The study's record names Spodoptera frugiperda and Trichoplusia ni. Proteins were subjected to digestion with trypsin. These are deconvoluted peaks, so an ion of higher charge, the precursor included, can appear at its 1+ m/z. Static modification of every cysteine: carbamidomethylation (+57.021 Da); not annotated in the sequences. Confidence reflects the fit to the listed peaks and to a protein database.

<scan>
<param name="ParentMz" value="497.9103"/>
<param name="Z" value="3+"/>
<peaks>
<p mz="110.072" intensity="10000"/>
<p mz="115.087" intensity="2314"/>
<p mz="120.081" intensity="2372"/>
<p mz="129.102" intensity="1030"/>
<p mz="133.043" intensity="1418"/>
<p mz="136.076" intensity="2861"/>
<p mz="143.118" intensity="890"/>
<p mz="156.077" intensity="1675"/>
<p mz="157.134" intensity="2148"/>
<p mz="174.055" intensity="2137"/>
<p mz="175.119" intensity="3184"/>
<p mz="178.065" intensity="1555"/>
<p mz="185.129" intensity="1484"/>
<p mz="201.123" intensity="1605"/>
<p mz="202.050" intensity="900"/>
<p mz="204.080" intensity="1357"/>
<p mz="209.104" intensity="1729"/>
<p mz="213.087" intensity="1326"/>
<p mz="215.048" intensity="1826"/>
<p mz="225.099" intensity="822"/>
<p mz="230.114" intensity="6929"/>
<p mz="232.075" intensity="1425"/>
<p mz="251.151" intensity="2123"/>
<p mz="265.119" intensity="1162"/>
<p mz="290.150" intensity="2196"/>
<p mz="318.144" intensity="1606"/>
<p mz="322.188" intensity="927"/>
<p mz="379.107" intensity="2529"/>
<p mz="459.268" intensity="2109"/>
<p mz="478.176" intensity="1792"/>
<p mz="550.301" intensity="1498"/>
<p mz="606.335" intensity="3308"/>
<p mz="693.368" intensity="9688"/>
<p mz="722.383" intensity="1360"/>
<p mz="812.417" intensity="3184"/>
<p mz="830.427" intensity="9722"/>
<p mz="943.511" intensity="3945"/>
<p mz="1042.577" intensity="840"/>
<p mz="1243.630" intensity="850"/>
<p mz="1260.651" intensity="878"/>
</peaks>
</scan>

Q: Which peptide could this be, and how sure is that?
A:
#1 ACW(+31.99)VLHSFGNIR	probable

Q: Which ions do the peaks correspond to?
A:
110.07,immonium H
120.08,immonium F
133.04,immonium C(cam)
175.12,y1+
204.08,a2+
225.10,internal HS
232.08,b2+
251.15,internal LH
290.15,internal W(+31.99)V-CO
318.14,internal W(+31.99)V
379.11,internal CW(+31.99)
459.27,y4+
478.18,internal CW(+31.99)V
606.34,y5+
693.37,y6+
812.42,y7-H2O+
830.43,y7+
943.51,y8+
1042.58,y9+
1243.63,y10-NH3+
1260.65,y10+